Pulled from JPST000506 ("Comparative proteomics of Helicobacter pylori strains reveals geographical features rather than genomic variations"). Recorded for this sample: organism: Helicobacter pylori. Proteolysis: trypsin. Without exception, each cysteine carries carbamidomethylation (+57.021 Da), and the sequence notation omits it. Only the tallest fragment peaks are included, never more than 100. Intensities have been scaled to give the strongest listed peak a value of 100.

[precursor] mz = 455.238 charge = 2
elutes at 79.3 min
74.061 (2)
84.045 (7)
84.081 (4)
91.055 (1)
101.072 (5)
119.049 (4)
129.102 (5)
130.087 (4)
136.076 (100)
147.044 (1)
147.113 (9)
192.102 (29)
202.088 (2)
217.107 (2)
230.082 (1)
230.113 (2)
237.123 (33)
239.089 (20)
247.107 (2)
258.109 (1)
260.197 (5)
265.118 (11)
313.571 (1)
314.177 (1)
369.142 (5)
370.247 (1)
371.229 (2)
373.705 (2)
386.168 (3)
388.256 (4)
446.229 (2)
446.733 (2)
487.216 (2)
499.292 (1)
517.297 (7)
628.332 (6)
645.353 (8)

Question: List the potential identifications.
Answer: {"YTQEQIK": "99%"}

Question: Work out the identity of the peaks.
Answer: 147.11 = y1 | 260.20 = y2 | 388.26 = y3 | 517.30 = y4 | 645.35 = y5 | 373.71 = y6²⁺ | 265.12 = b2 | 129.10 = y1-H2O | 130.09 = y1-NH3 | 370.25 = y3-H2O | 371.23 = y3-NH3 | 499.29 = y4-H2O | 628.33 = y5-NH3 | 314.18 = y5-H2O²⁺ | 247.11 = b2-H2O | 237.12 = a2 | 446.23 = p-H2O²⁺ | 230.11 = internal TQ | 258.11 = internal QE | 386.17 = internal QEQ | 487.22 = internal TQEQ | 74.06 = imm(T) | 84.05 = imm(E-H2O) | 84.08 = imm(K-NH3) | 101.07 = imm(Q) | 136.08 = imm(Y) | 446.73 = p-H2O²⁺ 13C

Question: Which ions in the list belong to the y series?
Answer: y1, y2, y3, y4, y5 and y6.